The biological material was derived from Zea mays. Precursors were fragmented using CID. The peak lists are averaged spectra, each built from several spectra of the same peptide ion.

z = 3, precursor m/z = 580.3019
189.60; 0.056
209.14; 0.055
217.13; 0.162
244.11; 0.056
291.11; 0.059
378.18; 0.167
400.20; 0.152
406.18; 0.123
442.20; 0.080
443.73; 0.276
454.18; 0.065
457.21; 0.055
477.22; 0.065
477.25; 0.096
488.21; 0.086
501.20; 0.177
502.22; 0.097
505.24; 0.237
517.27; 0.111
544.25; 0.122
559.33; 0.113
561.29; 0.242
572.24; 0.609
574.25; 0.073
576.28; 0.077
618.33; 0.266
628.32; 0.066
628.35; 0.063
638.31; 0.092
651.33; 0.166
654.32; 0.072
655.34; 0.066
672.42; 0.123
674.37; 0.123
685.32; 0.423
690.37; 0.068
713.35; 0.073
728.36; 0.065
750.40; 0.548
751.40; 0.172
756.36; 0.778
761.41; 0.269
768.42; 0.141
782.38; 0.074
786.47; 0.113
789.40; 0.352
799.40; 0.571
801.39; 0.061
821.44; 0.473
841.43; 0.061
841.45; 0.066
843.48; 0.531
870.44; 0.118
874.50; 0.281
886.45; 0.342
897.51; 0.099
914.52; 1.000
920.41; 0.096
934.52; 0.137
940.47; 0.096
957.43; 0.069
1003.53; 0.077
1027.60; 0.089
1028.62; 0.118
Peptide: HFTDAIALAPGNHVLY, probability 90%
Modified residues: none
Share of listed intensity explained: 32%
Residues whose order the peaks leave open: H1-D4, P10-Y16
Ions assigned: 400.20 is y7²⁺, 406.18 is internal-PGNH, 501.20 is b4, 505.24 is internal-PGNHV, 544.25 is a5, 572.24 is b5, 618.33 is internal-PGNHVL, 685.32 is b6, 728.36 is a7, 756.36 is b7, 799.40 is y7, 870.44 is y8, 940.47 is b9